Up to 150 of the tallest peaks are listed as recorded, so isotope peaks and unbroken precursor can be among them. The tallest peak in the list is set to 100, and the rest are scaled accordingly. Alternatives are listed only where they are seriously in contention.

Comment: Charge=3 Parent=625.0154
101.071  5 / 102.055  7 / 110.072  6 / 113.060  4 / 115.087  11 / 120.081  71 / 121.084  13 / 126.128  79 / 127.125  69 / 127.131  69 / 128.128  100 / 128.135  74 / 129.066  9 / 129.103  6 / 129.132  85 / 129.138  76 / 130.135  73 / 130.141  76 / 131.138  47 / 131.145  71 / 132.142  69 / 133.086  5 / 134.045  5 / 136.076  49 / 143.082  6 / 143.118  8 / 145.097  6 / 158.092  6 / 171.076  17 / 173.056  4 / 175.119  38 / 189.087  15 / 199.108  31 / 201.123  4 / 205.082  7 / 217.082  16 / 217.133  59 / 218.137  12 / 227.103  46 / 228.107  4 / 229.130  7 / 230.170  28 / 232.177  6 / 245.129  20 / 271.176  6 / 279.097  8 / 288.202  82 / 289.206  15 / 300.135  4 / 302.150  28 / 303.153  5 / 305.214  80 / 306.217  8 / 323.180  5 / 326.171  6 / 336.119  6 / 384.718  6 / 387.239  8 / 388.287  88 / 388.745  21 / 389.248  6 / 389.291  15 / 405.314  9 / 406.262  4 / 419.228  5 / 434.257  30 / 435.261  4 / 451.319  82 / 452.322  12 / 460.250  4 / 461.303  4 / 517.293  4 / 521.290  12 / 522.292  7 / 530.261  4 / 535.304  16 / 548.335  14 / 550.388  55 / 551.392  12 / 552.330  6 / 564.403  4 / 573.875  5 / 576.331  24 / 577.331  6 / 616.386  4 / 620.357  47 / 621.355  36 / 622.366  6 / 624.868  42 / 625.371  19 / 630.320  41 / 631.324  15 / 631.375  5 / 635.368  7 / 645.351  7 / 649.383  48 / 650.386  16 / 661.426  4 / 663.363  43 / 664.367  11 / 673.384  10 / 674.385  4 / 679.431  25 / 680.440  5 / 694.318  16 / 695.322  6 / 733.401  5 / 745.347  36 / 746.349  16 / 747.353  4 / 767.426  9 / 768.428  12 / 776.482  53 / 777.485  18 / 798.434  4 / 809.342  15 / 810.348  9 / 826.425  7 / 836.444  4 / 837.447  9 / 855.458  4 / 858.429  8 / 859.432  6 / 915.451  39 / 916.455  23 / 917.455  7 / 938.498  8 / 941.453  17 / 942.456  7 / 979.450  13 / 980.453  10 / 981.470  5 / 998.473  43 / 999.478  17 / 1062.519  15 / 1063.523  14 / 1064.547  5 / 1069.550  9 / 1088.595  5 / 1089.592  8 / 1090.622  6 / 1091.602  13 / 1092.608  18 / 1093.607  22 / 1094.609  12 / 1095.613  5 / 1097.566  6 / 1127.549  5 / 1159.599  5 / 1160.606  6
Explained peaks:
| m/z | ion |
|---|---|
| 451.319 | y1 +K[+304.2071] |
| 550.388 | y2 +V |
| 679.431 | y3 +E |
| 776.482 | y4 +P |
| 388.745 | y4 2+ |
| 434.257 | b1 +[+304.2071]-E |
| 535.304 | b2 +T |
| 663.363 | b3 +Q |
| 826.425 | b4 +Y |
| 941.453 | b5 +D |
| 998.473 | b6 +G |
| 661.426 | y3-H2O |
| 517.293 | b2-H2O |
| 645.351 | b3-H2O |
| 406.262 | a1 |
| 635.368 | a3 |
| 798.434 | a4 |
| 326.171 | internal-VPE |
| 336.119 | internal-YDG |
| 101.071 | Q immonium |
| 102.055 | E immonium |
| 136.076 | Y immonium |
| 305.214 | whole tag |
| 126.128 | reporter ion |
| 127.125 | reporter ion |
| 127.131 | reporter ion |
| 128.128 | reporter ion |
| 128.135 | reporter ion |
| 129.132 | reporter ion |
| 129.138 | reporter ion |
| 130.135 | reporter ion |
| 130.141 | reporter ion |
| 131.138 | reporter ion |
| 131.145 | reporter ion |
| 132.142 | reporter ion |
| 306.217 | whole tag 13C |
| 389.248 | y4 2+ 13C |
| 435.261 | b1 13C |
| 452.322 | y1 13C |
| 551.392 | y2 13C |
| 664.367 | b3 13C |
| 680.440 | y3 13C |
| 777.485 | y4 13C |
| 942.456 | b5 13C |
| 999.478 | b6 13C |
First choice: [+304.2071]-ETQYDGVPEVK[+304.2071] (high)
Molecular formula: C71[13C]14H135N15[15N]4O27
Monoisotopic mass: 1872.0126 Da
Precursor error: +6.3 ppm
Matched intensity: 50%
Backbone bonds with an ion: 10 of 10
Precursor neutral mass: 1872.024 Da
Stretches of unproven order: none

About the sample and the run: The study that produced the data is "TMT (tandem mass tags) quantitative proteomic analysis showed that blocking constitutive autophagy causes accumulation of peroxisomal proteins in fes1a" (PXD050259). This one is from Arabidopsis thaliana. Sample details: material: seedlings; medium: MS solid medium. Protein digestion was performed with trypsin. Spectra were recorded on Q Exactive HF using HCD fragmentation.